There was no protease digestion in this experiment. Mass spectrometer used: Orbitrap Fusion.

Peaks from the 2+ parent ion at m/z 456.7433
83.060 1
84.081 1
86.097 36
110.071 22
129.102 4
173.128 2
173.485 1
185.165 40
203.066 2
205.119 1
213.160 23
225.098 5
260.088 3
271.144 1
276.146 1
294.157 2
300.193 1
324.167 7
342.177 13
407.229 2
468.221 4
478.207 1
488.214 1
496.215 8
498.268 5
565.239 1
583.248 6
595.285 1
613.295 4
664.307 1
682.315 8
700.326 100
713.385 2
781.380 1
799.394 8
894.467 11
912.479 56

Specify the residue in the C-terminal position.
Valine, symbol V.

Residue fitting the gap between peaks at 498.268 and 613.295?
The interval measures 115.027 and matches aspartate (D), residue mass 115.027.

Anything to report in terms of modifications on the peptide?
None to report.

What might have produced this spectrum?
LVSDGVHSV
Match confidence: 99%

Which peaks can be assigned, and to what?
205.119 → y2
342.177 → y3
498.268 → y5
613.295 → y6
700.326 → y7
799.394 → y8
213.160 → b2
300.193 → b3
324.167 → y3-H2O
595.285 → y6-H2O
682.315 → y7-H2O
781.380 → y8-H2O
185.165 → a2
912.479 → prec
203.066 → internal SD
225.098 → internal HS
260.088 → internal SDG
294.157 → internal GVH
86.097 → imm. L/I
110.071 → imm. H

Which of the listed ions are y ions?
y2, y3, y5, y6, y7 and y8.